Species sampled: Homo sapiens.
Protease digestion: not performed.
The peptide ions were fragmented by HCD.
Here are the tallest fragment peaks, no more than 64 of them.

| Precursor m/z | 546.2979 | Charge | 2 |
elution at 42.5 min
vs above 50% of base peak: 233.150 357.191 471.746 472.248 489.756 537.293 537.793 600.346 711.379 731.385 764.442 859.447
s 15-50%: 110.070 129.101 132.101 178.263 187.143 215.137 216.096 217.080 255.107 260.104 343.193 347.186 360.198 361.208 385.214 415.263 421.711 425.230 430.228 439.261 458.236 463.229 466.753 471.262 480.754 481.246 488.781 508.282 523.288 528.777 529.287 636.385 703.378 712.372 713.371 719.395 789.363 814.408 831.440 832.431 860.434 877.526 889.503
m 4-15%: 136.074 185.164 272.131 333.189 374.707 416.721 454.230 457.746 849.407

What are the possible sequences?
DRISKMQTI
Probability: 99%
Runners-up: none

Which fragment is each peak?
m/z 537.793: precursor-NH3(2+)
m/z 537.293: precursor-H2O(2+)
m/z 859.447: b7
m/z 472.248: b4
m/z 471.746: b8-H2O(2+)
m/z 233.150: y2
m/z 600.346: b5
m/z 731.385: b6
m/z 357.191: b6-H2O(2+)
m/z 488.781: y8(2+)
m/z 480.754: b8(2+)
m/z 430.228: b7(2+)
m/z 132.101: y1
m/z 343.193: y3-H2O
m/z 255.107: b2-NH3
m/z 361.208: y3
m/z 421.711: b7-NH3(2+)
m/z 713.371: b6-H2O
m/z 260.104: internal-MQ
m/z 385.214: b3
m/z 215.137: y2-H2O
m/z 272.131: b2

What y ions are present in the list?
y1, y2, y3 and y8.

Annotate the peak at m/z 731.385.
The ion b6 accounts for m/z 731.385: the first 6 residues (DRISKM), charge 1+.

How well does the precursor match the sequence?
Using the theoretical m/z of 546.2975, one obtains an error of +0.7 ppm.

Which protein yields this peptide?
Dedicator of cytokinesis protein 10 (DOCK10, Q96BY6), residues 605 to 613.